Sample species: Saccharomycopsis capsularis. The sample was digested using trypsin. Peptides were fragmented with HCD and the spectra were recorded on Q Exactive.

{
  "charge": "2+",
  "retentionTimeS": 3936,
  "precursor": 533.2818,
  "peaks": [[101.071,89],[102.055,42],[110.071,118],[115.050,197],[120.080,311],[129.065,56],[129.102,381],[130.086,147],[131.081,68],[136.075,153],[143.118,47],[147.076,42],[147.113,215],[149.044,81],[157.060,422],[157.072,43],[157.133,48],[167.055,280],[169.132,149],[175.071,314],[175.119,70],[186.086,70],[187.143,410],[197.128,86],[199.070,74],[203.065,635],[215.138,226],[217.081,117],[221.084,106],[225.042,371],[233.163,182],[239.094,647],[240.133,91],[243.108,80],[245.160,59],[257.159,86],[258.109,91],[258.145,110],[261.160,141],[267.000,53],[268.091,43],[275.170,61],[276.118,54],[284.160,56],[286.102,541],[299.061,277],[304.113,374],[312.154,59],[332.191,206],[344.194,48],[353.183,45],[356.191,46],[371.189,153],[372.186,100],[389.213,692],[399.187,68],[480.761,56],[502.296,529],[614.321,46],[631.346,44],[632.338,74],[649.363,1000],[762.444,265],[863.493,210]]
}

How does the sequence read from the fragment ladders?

With a charge of 2+, the precursor at m/z 533.2818 amounts to 1064.549 Da as a neutral molecule.

With water plus a proton (19.018) as the starting point, the y ladder from the C-terminus reads:
y1 147.113: +128.095 = K
y2 275.170: +128.057 = Q
y3 332.191: +57.021 = G
y4 389.213: +57.022 = G
y5 502.296: +113.083 = L/I
y6 649.363: +147.067 = F
y7 762.444: +113.081 = L/I
y8 863.493: +101.049 = T
Subtracting the last y ion from MH+: 202.06 = possibly A + M, or D + S (order not shown)

The b series is read from the N-terminus and starts from a proton (1.007):
b2 203.065: +202.058 = possibly A + M, or D + S (order not shown)
b3 304.113: +101.048 = T

Result: [202.058 Da]TLFLGGQK, incomplete where a mass is shown. L stands for leucine or isoleucine, which have the same mass.

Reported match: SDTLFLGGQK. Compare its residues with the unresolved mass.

202.058: SD, 202.059 by calculation
Its calculated mass is 1064.550 Da, and the precursor gives 1064.549.

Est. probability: 99%
Peaks accounted for: 101.071 is immonium Q, 115.050 is int. GG, 120.080 is immonium F, 129.102 is y1-H2O, 130.086 is y1-NH3, 147.113 is y1, 175.071 is a2, 186.086 is int. GQ, 187.143 is int. TL-CO, 197.128 is int. TL-H2O, 199.070 is int. DT-H2O, 203.065 is b2, 215.138 is int. TL, 217.081 is int. DT, 233.163 is int. LF-CO, 243.108 is int. GGQ, 257.159 is y2-H2O, 258.145 is y2-NH3, 261.160 is int. LF, 275.170 is y2, 276.118 is a3, 286.102 is b3-H2O, 304.113 is b3, 332.191 is y3, 356.191 is int. LGGQ, 372.186 is y4-NH3, 389.213 is y4, 399.187 is b4-H2O, 480.761 is y9-H2O++, 502.296 is y5, 632.338 is y6-NH3, 649.363 is y6, 762.444 is y7, 863.493 is y8